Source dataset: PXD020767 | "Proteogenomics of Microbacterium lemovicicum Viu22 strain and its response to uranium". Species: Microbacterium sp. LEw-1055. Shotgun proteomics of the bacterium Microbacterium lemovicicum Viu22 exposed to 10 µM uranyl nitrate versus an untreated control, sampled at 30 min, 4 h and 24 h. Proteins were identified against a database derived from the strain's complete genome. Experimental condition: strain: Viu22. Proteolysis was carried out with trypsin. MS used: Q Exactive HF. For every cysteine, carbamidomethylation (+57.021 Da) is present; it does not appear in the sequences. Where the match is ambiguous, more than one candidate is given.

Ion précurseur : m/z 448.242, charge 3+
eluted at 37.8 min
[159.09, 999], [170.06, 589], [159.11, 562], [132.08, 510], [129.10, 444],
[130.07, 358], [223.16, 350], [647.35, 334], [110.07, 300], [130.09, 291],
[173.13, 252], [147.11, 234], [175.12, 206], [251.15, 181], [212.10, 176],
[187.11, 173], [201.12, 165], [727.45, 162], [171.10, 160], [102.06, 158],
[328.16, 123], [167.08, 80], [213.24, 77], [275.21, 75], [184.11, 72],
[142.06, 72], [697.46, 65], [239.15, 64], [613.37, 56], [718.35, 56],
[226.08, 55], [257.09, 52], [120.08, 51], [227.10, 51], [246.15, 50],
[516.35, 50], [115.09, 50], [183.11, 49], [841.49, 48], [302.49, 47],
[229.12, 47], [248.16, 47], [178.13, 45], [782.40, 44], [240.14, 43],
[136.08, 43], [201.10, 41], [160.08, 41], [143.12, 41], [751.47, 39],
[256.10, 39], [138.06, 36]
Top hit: WSVENPNLQKK (confidence 99%)
Molecular formula: C60H95N17O18; Calculated monoisotopic mass: 1341.7041 Da; Share of listed intensity explained: 30%; Backbone bonds with an ion: 5 of 10; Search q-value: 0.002; Precursor neutral mass: 1341.704 Da; Residues the ladder does not order: W1-E4, P6-N7, L8-Q9
Peak assignments:
immonium W 159.09
y1-H2O 129.10
y1-NH3 130.09
y1 147.11
y6 727.45
immonium E 102.06
y2 275.21
y5-NH3 613.37
y4 516.35
y7 841.49